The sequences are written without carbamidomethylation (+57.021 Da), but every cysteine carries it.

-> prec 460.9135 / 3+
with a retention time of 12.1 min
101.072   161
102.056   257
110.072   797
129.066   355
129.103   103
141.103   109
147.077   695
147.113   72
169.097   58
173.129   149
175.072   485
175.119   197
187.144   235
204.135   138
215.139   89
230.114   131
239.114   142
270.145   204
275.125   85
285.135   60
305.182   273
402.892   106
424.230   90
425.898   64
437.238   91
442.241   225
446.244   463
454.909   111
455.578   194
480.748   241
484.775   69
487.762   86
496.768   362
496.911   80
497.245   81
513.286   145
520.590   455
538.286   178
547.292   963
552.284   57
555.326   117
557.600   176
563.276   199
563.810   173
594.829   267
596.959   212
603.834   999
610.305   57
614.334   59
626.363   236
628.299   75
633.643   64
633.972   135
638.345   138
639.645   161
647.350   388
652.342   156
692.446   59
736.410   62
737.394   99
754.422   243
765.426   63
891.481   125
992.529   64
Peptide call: SSLTTHQAIHTGK 99%
Modifications: none; Calculated mass: 1379.7157 Da; Backbone bonds with an ion: 12 of 12; Residues the ladder does not order: none
Explained peaks: 101.07 -> imm Q; 110.07 -> imm H; 129.10 -> y1-H2O; 147.08 -> a2; 147.11 -> y1; 175.07 -> b2; 187.14 -> LT-CO internal; 204.14 -> y2; 215.14 -> LT internal; 239.11 -> TH internal; 270.15 -> b3-H2O; 305.18 -> y3; 402.89 -> y11³⁺; 424.23 -> y4-H2O; 437.24 -> y8-H2O²⁺; 442.24 -> y4; 446.24 -> y8²⁺; 454.91 -> parent-H2O³⁺; 487.76 -> y9-H2O²⁺; 496.77 -> y9²⁺; 538.29 -> y10-H2O²⁺; 547.29 -> y10²⁺; 555.33 -> y5; 594.83 -> y11-H2O²⁺; 603.83 -> y11²⁺; 626.36 -> y6; 638.35 -> y12-H2O²⁺; 647.35 -> y12²⁺; 736.41 -> y7-H2O; 737.39 -> y7-NH3; 754.42 -> y7; 891.48 -> y8; 992.53 -> y9

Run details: Biological source: Homo sapiens. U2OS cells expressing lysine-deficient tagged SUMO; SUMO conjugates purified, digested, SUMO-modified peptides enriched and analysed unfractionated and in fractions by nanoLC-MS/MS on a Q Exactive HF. Recorded for this sample: strain: U2OS; material: cells; method: Q Exactive HF; fraction: F4. The digest was prepared with trypsin. Fragmented by HCD.